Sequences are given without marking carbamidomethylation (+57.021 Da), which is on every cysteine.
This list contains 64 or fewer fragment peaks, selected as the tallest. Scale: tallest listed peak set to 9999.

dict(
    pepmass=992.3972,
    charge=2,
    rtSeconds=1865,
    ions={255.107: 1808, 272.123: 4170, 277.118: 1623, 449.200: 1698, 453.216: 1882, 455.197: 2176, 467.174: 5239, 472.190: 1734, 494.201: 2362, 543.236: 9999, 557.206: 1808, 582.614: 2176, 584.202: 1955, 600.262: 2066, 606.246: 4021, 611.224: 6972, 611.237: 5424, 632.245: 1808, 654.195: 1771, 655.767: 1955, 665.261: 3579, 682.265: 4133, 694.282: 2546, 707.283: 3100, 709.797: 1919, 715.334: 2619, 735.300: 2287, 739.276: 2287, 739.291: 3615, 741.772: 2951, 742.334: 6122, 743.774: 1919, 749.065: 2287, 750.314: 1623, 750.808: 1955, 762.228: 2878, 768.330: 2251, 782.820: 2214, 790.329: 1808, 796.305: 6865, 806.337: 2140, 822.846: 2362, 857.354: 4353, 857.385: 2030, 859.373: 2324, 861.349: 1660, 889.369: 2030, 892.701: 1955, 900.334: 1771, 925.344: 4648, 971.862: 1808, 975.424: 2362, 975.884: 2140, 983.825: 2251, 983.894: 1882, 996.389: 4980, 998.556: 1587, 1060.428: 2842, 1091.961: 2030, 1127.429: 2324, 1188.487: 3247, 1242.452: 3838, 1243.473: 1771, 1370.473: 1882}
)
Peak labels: {"y4": 467.174, "y6 +GS": 611.237, "y7 +A": 682.265, "y8 +G": 739.291, "y9 +G": 796.305, "y10 +E": 925.344, "y11 +A": 996.389, "y12 +M": 1127.429, "y13 +D": 1242.452, "b3 +AAE": 272.123, "b6 +AEA": 543.236, "b8 +AQ": 742.334, "b9 +D": 857.354, "b12 +MAE": 1188.487, "prec-NH3^2": 983.894}
Possible peptides: {"AAEAEAAQDMAEGGAGSFEGD": "99%"}
Mods: none
Backbone bonds with an ion: 11 of 20
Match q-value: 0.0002
Taxon: Caulobacter vibrioides
Stretches of unproven order: A1-E3, A4-A6, A7-Q8, G16-S17, F18-D21

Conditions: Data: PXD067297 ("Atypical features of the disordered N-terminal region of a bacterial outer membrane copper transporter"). Derived from Caulobacter vibrioides NA1000. Experimental condition: strain: NA1000; medium: PYE. Digestion was done with trypsin. Spectrometer: timsTOF Pro.